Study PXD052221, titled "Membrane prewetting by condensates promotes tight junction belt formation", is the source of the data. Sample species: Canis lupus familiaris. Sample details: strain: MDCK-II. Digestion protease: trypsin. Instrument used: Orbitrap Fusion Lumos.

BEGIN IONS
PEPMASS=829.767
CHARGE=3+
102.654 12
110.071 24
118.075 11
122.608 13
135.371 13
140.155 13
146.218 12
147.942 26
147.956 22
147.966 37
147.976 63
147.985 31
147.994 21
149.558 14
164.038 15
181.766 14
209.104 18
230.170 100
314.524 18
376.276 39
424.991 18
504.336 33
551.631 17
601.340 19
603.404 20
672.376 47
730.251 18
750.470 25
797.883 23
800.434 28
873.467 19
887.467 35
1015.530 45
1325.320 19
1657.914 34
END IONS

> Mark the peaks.
m/z 110.071: imm H
m/z 230.170: tag ion
m/z 376.276: y1
m/z 504.336: y2
m/z 601.340: b3
m/z 603.404: y3
m/z 672.376: b4
m/z 750.470: y4
m/z 800.434: b5
m/z 887.467: b6
m/z 1015.530: b7

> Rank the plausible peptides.
[TMT6plex]-EELAQSQHAQEQEFVQK[TMT6plex], probability 99%

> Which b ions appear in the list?
b3, b4, b5, b6 and b7.

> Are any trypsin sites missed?
No, none.

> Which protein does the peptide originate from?
non-specific serine/threonine protein kinase (SLK, A0A8C0P9J7), residues 957 to 973.